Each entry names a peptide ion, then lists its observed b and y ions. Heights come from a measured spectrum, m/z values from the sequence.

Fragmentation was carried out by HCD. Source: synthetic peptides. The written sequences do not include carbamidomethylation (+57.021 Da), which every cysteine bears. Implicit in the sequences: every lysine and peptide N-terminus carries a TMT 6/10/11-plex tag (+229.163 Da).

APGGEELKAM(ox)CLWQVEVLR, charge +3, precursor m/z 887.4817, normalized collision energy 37
<pre>
175.119 395 <y1>
288.203 62 <y2>
301.207 999 <b1>
387.271 208 <y3>
455.282 21 <b3>
512.303 21 <b4>
516.314 62 <y4>
615.382 83 <y5>
620.869 229 <b8^2>
641.346 83 <b5>
656.387 146 <b9^2>
743.441 83 <y6>
770.388 104 <b6>
809.920 62 <b11^2>
883.472 83 <b7>
929.520 104 <y7>
959.502 42 <b13^2>
1023.531 21 <b14^2>
1042.604 83 <y8>
1180.619 42 <y18^2>
1202.635 62 <y9>
</pre>

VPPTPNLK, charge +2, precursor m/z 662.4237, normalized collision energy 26
<pre>
329.239 639 <b1>
376.276 20 <y1>
426.291 20 <b2>
449.782 10 <y6^2>
498.308 999 <y7^2>
624.392 20 <b4>
700.456 60 <y4>
801.503 20 <y5>
898.556 40 <y6>
948.572 10 <b7>
995.609 749 <y7>
</pre>

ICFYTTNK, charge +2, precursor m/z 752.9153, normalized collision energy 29
<pre>
343.254 799 <b1>
376.276 266 <y1>
490.319 200 <y2>
503.285 333 <b2>
591.366 266 <y3>
650.353 333 <b3>
692.414 400 <y4>
813.417 266 <b4>
855.477 400 <y5>
914.464 133 <b5>
1002.546 333 <y6>
1015.512 133 <b6>
1129.555 133 <b7>
1162.576 999 <y7>
</pre>

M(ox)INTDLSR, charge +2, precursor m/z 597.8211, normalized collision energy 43
<pre>
175.119 629 <y1>
262.151 100 <y2>
375.235 999 <y3>
377.206 70 <b1>
490.262 110 <y4>
591.310 50 <y5>
604.333 30 <b3>
705.353 100 <y6>
818.437 130 <y7>
820.407 50 <b5>
</pre>

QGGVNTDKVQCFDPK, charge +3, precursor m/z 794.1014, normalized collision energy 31
<pre>
358.229 40 <b1>
376.276 30 <y1>
415.250 10 <b2>
473.328 999 <y2>
571.340 20 <b4>
588.355 30 <y3>
629.861 40 <b8^2>
679.396 50 <b9^2>
735.424 10 <y4>
740.423 120 <y8^2>
743.425 50 <b10^2>
786.431 10 <b6>
823.440 30 <b11^2>
895.455 20 <y5>
896.974 30 <b12^2>
901.458 100 <b7>
905.482 20 <y11^2>
954.488 689 <b13^2>
1012.038 50 <y14^2>
1023.513 30 <y6>
1122.582 10 <y7>
</pre>

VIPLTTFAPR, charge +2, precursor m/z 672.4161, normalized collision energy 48
<pre>
175.119 160 <y1>
272.172 240 <y2>
329.239 999 <b1>
343.209 90 <y3>
442.323 679 <b2>
490.277 80 <y4>
539.375 30 <b3>
591.325 50 <y5>
652.460 120 <b4>
692.373 60 <y6>
753.507 60 <b5>
805.457 30 <y7>
854.555 30 <b6>
902.509 190 <y8>
1015.594 50 <y9>
</pre>